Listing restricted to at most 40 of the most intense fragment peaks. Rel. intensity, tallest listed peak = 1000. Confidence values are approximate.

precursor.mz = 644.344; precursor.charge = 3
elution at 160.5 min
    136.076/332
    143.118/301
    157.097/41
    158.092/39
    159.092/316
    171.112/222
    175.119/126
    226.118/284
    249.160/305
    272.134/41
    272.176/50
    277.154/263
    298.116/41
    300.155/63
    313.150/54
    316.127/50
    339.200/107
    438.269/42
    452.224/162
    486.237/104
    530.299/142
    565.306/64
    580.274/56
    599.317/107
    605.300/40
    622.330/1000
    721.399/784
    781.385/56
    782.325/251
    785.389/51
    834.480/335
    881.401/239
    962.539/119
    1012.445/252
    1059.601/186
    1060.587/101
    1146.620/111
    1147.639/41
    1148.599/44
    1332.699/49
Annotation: {"y1 +R": 175.119, "y3 +YN": 452.224, "y4 +L": 565.306, "y5 +G": 622.330, "y6 +V": 721.399, "y7 +I": 834.480, "y8 +Q": 962.539, "y9 +P": 1059.601, "y9^2": 530.299, "y10 +S": 1146.620, "y11 +W": 1332.699, "b2 +GL": 171.112, "b3 +E": 300.155, "b4 +W": 486.237, "b5 +L": 599.317, "b6 +W": 785.389, "y1-NH3": 158.092, "y2-NH3": 272.134, "y5-NH3": 605.300, "a2": 143.118, "internal VG": 157.097, "internal PQ": 226.118, "internal LY-CO": 249.160, "internal LY": 277.154, "internal EW-H2O": 298.116, "internal SPQ": 313.150, "internal EW": 316.127, "internal PQI": 339.200, "internal PQIV": 438.269, "imm(Y)": 136.076, "imm(W)": 159.092}
Suggested sequence: GLEWLWSPQIVGLYNR 0.99
Modified residues: none | Explained intensity: 84% | Backbone bonds with an ion: 13 of 15 | From protein: Plakophilin-3 (Pkp3, Q9QY23) | Protein's organism: Mus musculus | Observed mass: 1930.010 Da

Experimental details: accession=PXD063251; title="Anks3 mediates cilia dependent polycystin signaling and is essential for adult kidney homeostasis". Derived from Mus musculus. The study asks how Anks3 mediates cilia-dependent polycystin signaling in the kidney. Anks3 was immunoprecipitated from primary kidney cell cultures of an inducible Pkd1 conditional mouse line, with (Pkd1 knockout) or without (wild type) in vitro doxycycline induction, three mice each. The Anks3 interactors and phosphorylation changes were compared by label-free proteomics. Conditions of this sample: strain: Pkd1 flox/flox; Pax8rtTA; TetOCre; material: primary kidney cell culture; extract: anti-Anks3 immunoprecipitate, 75 kDa gel band. Proteolysis was carried out with trypsin. Measurements were performed with Q Exactive Plus as the instrument.